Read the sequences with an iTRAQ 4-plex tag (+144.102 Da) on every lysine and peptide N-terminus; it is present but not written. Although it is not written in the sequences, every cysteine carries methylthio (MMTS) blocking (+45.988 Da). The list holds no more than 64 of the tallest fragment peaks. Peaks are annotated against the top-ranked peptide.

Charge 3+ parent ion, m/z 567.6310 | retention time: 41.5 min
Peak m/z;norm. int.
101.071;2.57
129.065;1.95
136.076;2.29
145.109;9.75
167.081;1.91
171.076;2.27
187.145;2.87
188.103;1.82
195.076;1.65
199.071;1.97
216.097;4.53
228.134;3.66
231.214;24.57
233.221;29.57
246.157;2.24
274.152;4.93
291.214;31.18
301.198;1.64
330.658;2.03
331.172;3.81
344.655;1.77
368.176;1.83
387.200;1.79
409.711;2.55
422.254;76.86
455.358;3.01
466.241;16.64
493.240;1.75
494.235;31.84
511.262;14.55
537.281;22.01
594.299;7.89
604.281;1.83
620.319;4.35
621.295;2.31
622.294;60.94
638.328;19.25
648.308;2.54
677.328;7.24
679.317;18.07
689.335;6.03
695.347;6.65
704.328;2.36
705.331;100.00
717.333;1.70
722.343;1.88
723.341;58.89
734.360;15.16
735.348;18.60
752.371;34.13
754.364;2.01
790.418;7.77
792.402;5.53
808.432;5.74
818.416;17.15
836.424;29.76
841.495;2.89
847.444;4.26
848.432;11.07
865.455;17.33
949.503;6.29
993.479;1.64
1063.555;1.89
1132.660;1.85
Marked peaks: 291.214 -> y1 +K | 422.254 -> y2 +M | 537.281 -> y3 +D | 638.328 -> y4 +T | 752.371 -> y5 +N | 865.455 -> y6 +L | 274.152 -> b1 +E | 331.172 -> b2 +G | 494.235 -> b3 +Y | 622.294 -> b4 +Q | 723.341 -> b5 +T | 836.424 -> b6 +L | 949.503 -> b7 +L | 1063.555 -> b8 +N | 620.319 -> y4-18 | 734.360 -> y5-18 | 735.348 -> y5-17 | 368.176 -> y5-17^2 | 847.444 -> y6-18 | 848.432 -> y6-17 | 604.281 -> b4-18 | 705.331 -> b5-18 | 818.416 -> b6-18 | 246.157 -> a1 | 466.241 -> a3 | 594.299 -> a4 | 695.347 -> a5 | 808.432 -> a6 | 188.103 -> internal-NT-28 | 216.097 -> internal-NT | 228.134 -> internal-LN | 101.071 -> Q immonium | 136.076 -> Y immonium | 145.109 -> tag ion
Possible peptides:
1. EGYQTLLNTDMK | firm
Mods: only the fixed ones
Calculated mass: 1699.8695 Da
Precursor mass error: +1.0 ppm
Share of listed intensity explained: 80%
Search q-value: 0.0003
Precursor neutral mass: 1699.871 Da
Residues whose order the peaks leave open: none

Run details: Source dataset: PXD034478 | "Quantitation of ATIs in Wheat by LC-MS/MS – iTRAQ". The study covers Triticum aestivum and Triticum turgidum subsp. durum. Conditions of this sample: material: wholemeal flour (grain); extract: total extractable protein (50% 1-propanol, Tris-HCl, DTT), tryptic peptides; itraq mix: control cultivar (114, 116) and ATI-silenced line (115, 117). Peptides were generated by digestion with trypsin. MS/MS acquired on Q Exactive HF.